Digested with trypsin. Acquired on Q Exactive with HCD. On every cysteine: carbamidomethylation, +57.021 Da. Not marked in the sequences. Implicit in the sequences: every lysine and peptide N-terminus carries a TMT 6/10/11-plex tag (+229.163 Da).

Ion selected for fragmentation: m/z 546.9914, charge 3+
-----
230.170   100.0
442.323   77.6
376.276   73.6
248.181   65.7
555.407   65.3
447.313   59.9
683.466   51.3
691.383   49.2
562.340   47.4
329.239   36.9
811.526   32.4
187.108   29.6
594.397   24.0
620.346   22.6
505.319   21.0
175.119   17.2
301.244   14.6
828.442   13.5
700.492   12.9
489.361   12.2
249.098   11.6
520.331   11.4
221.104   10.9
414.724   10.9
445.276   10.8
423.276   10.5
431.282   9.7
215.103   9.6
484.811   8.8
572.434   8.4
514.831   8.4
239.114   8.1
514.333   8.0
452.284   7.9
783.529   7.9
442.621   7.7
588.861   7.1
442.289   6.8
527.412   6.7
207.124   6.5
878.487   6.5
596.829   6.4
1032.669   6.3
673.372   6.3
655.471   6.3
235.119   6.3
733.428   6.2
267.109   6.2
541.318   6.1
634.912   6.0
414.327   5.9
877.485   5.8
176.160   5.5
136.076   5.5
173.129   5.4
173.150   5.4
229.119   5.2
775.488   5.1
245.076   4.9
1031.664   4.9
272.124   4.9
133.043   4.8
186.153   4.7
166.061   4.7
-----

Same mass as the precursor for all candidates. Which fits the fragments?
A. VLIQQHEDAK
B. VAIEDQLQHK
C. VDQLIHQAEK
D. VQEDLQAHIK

A: VLIQQHEDAK. Totals of matched b and y ions: 12 for A, 3 for B, 3 for C and 3 for D.

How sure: secure
Annotated peaks: 376.276 (y1) | 447.313 (y2) | 562.340 (y3) | 691.383 (y4) | 828.442 (y5) | 414.724 (y5++) | 329.239 (b1) | 442.323 (b2) | 555.407 (b3) | 683.466 (b4) | 811.526 (b5) | 596.829 (b8++) | 673.372 (y4-H2O) | 301.244 (a1) | 414.327 (a2) | 527.412 (a3) | 655.471 (a4) | 783.529 (a5) | 541.318 (prec-NH3+++) | 239.114 (int. HE-CO) | 245.076 (int. ED) | 249.098 (int. HE-H2O) | 267.109 (int. HE) | 230.170 (intact tag)